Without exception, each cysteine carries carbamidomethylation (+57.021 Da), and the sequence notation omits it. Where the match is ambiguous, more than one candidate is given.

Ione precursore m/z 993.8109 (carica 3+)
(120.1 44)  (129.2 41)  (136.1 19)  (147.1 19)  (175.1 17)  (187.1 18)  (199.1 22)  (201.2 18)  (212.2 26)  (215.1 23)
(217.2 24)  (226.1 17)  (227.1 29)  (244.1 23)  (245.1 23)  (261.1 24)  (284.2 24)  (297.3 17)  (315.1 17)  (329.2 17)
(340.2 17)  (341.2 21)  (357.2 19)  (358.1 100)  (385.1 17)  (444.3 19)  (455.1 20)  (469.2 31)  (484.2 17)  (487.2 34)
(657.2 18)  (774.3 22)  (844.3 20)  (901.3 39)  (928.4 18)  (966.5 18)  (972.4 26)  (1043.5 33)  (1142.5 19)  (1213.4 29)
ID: FPEGTSEEQIDKTVDDFINDVIEPNK (prob. 60%); something else (prob. 40%)
Peak annotations: y3+ 358.1 | Imm-F 120.1 | y1-H2O+ 129.2 | y4+ 487.2 | y18-H2O++ or y18-NH3++ 1043.5 | b2-H2O+ 227.1 | a2+ 217.2 | y2+ 261.1 | y2-NH3+ or y4++ 244.1 | y3-NH3+ 341.2 | y1+ 147.1 | y8+ 928.4 | y3-H2O+ 340.2

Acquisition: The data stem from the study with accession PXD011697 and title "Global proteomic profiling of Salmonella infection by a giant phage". The sample was prepared from Salmonella phage SPN3US. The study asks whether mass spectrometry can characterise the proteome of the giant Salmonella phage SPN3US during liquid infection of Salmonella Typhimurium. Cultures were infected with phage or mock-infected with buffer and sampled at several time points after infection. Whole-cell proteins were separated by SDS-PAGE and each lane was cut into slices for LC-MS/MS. Conditions of this sample: material: cells; medium: M9CA medium with glucose. Proteins were cut into peptides with trypsin. MS/MS acquired on Orbitrap Fusion Lumos. Fragment masses are of low resolution, good to about 0.5 m/z.